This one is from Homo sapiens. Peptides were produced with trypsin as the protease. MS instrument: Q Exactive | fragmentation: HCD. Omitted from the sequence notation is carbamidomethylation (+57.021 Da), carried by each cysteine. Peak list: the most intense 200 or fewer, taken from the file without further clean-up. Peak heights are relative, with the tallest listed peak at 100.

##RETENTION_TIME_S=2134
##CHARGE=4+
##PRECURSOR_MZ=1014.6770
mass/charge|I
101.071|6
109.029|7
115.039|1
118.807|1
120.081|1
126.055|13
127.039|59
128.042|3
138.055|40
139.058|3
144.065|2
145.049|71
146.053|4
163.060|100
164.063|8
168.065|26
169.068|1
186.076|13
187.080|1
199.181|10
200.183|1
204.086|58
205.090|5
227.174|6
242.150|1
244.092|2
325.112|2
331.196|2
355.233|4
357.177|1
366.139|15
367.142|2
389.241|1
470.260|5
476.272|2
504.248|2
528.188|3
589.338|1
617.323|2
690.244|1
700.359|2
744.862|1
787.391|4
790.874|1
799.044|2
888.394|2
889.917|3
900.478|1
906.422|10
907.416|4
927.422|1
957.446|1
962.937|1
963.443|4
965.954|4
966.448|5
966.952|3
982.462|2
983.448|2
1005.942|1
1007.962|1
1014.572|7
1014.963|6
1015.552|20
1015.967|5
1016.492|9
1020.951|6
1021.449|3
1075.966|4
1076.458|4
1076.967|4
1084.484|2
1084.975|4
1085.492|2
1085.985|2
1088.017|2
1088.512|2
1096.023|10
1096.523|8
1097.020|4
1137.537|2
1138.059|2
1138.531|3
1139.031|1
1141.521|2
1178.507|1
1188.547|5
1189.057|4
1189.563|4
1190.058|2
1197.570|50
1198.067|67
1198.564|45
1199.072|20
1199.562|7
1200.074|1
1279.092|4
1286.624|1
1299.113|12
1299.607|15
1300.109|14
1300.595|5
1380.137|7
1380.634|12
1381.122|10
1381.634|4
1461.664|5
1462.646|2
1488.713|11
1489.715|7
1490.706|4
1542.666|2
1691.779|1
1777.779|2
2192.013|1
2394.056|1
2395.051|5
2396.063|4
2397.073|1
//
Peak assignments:
  476.272 y4
  700.359 y6 +SH
  787.391 y7 +S
  900.478 y8 +L
  227.174 b2 +IL
  355.233 b3 +Q
  470.260 b4 +D
  617.323 b5 +F
  906.422 b8 +SSD
  888.394 b8-H2O
  199.181 a2
  138.055 ox HexNAc fragment
  144.065 ox HexNAc fragment
  168.065 ox HexNAc-2H2O
  186.076 ox HexNAc-H2O
  204.086 ox HexNAc
  366.139 ox HexHexNAc
  528.188 ox Hex2HexNAc
  1096.023 Y0++
  1197.570 Y1++
  1299.113 Y2++
  1380.137 Y3++
  242.150 internal LQ
  244.092 internal QD
  357.177 internal LQD
  101.071 imm. Q
  120.081 imm. F
  139.058 ox HexNAc fragment isotope
  169.068 ox HexNAc-2H2O isotope
  187.080 ox HexNAc-H2O isotope
  200.183 a2 isotope
  205.090 ox HexNAc isotope
  367.142 ox HexHexNAc isotope
  1096.523 Y0++ isotope
  1097.020 Y0++ 2nd isotope
  1198.067 Y1++ isotope
  1198.564 Y1++ 2nd isotope
  1199.072 Y1++ 3rd isotope
  1299.607 Y2++ isotope
  1300.109 Y2++ 2nd isotope
  1380.634 Y3++ isotope
Proposed peptide: ILQDFSSDPSSN[Glycan:HexNAc2Hex9]LSSHSLEK, probability 90%
Cleavages seen: 9 of 19 | From protein: Extracellular serine/threonine protein kinase FAM20C (FAM20C, Q8IXL6) | Protein positions: 90-109 | Measured neutral mass: 4054.679 Da | Order taken from the database: S6-D8, P9-N12, S15-H16, S17-K20